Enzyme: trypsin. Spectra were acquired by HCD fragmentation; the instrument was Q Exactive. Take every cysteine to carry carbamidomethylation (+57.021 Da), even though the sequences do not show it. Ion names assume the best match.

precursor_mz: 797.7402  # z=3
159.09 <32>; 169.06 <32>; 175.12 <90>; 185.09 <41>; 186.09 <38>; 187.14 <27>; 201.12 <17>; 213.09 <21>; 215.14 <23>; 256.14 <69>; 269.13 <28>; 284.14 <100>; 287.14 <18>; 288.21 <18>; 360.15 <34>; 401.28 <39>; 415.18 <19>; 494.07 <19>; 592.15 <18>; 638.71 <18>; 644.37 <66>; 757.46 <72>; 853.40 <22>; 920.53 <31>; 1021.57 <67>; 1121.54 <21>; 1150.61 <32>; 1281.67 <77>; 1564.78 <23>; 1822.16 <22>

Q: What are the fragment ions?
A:
175.12 → y1
288.21 → y2
401.28 → y3
644.37 → y5
757.46 → y6
920.53 → y7
1021.57 → y8
1150.61 → y9
1281.67 → y10
1564.78 → y12
186.09 → b2
287.14 → b3
169.06 → b2-NH3
269.13 → b3-H2O
187.14 → TL-CO internal
215.14 → TL internal
256.14 → PW-CO internal
284.14 → PW internal
415.18 → PWM internal
159.09 → immonium W

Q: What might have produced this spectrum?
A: GQTLLEGQPWMETYLQDILR, 99%

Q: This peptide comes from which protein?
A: Collagen alpha-6(VI) chain (COL6A6, A6NMZ7), residues 1200 to 1219.

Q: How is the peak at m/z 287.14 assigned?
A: m/z 287.14 is assigned as b3, that is, the first 3 residues (GQT), charge 1+.